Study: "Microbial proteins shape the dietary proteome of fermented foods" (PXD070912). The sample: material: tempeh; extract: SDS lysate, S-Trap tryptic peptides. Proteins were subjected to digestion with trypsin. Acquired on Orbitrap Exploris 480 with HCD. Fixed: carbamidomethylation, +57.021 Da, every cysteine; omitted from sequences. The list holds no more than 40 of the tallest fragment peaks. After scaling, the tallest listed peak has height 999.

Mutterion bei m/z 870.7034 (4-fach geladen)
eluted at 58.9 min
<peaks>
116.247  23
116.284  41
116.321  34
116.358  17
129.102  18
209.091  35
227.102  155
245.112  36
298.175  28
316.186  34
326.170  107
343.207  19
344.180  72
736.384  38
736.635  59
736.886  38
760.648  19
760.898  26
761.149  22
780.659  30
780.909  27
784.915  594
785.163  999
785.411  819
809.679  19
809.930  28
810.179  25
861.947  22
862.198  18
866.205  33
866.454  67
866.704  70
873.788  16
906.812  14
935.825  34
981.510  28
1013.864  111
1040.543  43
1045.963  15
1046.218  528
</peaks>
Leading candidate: (+42.01)-TTVPPHSVQVHTTTHRYEAGVVPPARFEAPR
ID confidence: highly likely, 90%
Alternatives: n/a
Monoisotopic mass: 3478.7858 Da
Precursor mass error: -0.4 ppm
Intensity explained: 34%
Bonds covered: 9 of 30
Order not fixed by the main ion series: T1-T2, Q9-V22, P23-E28, A29-R31
Marked peaks: 343.207 -> y3, 1040.543 -> y9, 873.788 -> y23³⁺, 906.812 -> y24³⁺, 935.825 -> y25³⁺, 981.510 -> y26³⁺, 1013.864 -> y27³⁺, 1046.218 -> y28³⁺, 809.679 -> y29⁴⁺, 245.112 -> b2, 344.180 -> b3, 227.102 -> b2-H2O, 326.170 -> b3-H2O, 316.186 -> a3, 866.205 -> precursor-H2O⁴⁺, 866.454 -> precursor-NH3⁴⁺, 298.175 -> internal TVP, 809.930 -> y29⁴⁺ 13C, 810.179 -> y29⁴⁺ 13C2, 866.704 -> precursor-NH3⁴⁺ 13C